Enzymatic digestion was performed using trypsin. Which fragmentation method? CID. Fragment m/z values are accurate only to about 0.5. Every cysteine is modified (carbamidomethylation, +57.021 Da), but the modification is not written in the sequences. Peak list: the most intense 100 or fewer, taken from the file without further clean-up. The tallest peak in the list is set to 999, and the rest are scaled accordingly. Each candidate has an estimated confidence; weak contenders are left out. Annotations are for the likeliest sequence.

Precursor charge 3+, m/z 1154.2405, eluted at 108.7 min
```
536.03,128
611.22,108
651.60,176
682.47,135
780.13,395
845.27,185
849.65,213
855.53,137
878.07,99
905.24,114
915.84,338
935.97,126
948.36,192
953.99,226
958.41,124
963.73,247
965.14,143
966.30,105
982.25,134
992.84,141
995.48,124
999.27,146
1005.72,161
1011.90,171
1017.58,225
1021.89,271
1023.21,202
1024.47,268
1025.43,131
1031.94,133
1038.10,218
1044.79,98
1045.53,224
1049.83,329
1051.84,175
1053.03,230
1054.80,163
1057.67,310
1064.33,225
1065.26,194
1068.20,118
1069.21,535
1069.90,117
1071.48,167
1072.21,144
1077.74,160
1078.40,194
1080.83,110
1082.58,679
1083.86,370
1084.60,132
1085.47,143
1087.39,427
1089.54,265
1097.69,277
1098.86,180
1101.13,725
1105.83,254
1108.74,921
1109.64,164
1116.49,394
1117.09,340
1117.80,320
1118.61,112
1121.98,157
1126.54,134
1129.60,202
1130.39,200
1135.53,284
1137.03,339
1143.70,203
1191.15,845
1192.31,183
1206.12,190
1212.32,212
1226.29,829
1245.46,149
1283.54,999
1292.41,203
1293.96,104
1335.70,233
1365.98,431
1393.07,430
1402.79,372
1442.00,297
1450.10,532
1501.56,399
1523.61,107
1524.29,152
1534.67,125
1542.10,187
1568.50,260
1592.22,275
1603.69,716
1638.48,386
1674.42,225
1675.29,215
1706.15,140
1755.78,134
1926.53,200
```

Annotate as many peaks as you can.
651.60,y10++
963.73,y16++
999.27,y17++ +A
1083.86,y19++ +GL
1191.15,y21++ +TL
1292.41,y23++ +MA
1335.70,y24++ +S
1393.07,y25++ +D
1450.10,y26++ +L
1523.61,y27++ +F
1603.69,y28++ +C
1069.21,y28+++
1674.42,y30++ +AA
995.48,b19++
1080.83,b21++ +GI

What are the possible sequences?
LAACFLDSMATLGLAAYGYGIRYEFGIFNQK, firm, 99%

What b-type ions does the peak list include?
b19 and b21.

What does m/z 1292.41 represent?
The ion observed at m/z 1292.41 is y23++. It represents the last 23 residues (MATLGLAAYGYGIRYEFGIFNQK), charge 2+.

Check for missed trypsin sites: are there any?
The missed-cleavage count is 1, with no cut after R22.

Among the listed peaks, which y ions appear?
y10, y16, y17, y19, y21, y23, y24, y25, y26, y27, y28 and y30.